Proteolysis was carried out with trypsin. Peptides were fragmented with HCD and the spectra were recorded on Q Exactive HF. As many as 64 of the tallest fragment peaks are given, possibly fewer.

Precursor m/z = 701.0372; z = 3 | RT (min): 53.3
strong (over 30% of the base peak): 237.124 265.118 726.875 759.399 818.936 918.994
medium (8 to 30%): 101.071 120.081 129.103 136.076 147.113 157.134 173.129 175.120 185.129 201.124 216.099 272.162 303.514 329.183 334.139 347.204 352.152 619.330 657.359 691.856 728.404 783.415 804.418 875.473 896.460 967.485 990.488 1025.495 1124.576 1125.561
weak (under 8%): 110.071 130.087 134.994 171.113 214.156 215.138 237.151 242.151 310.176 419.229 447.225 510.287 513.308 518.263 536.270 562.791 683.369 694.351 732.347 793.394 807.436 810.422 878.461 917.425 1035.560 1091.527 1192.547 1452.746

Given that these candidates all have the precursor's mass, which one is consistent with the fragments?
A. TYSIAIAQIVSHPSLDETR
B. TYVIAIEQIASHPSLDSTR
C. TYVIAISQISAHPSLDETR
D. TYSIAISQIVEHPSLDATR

Option D: TYSIAISQIVEHPSLDATR. Matched b and y ions stand at 10 for A, 3 for B, 4 for C and 18 for D.

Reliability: 99%
Matched peaks:
- 237.124: a2
- 818.936: y15^2
- 726.875: y13^2
- 759.399: y7
- 918.994: y17^2
- 265.118: b2
- 875.473: y16^2
- 136.076: imm(Y)
- 334.139: b3-H2O
- 783.415: y14^2
- 896.460: y8
- 1124.576: y10
- 1025.495: y9
- 352.152: b3
- 173.129: internal-SI-CO
- 272.162: internal-SIA
- 216.099: internal-SQ
- 201.124: internal-SI
- 329.183: internal-ISQ
- 347.204: y3
- 101.071: imm(Q)
- 619.330: y11^2
- 185.129: internal-IA
- 175.120: y1
- 157.134: internal-IA-CO
- 518.263: b5-H2O
- 1452.746: y13
- 110.071: imm(H)
- 447.225: b4-H2O
- 562.791: y10^2
- 242.151: internal-QI
- 683.369: y12^2
- 536.270: b5
- 214.156: internal-QI-CO
- 810.422: y15-NH3^2